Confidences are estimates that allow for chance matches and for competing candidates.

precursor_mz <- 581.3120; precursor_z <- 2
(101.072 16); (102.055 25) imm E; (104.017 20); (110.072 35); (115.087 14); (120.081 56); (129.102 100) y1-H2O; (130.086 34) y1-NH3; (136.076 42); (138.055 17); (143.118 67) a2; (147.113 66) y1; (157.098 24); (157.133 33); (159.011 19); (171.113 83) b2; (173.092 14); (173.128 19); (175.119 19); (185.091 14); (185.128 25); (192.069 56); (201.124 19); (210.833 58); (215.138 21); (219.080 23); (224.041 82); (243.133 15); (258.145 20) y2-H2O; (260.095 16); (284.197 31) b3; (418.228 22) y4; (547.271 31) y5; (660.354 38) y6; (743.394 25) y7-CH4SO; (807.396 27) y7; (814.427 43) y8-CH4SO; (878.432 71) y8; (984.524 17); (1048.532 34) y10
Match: IGLAM(+15.99)IEAAEK
Confidence: confident
Formula: C50H88N12O17S
Theoretical neutral mass: 1160.6111 Da
Intensity explained: 52%
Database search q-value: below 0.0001
Organism: Bacillus subtilis
Precursor neutral mass: 1160.609 Da
Residues the ladder does not order: A8-E10

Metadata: Sample organism: Bacillus subtilis subsp. subtilis str. 168. Recorded for this sample: strain: 168. Enzymatic digestion was performed using trypsin. Run on Q Exactive.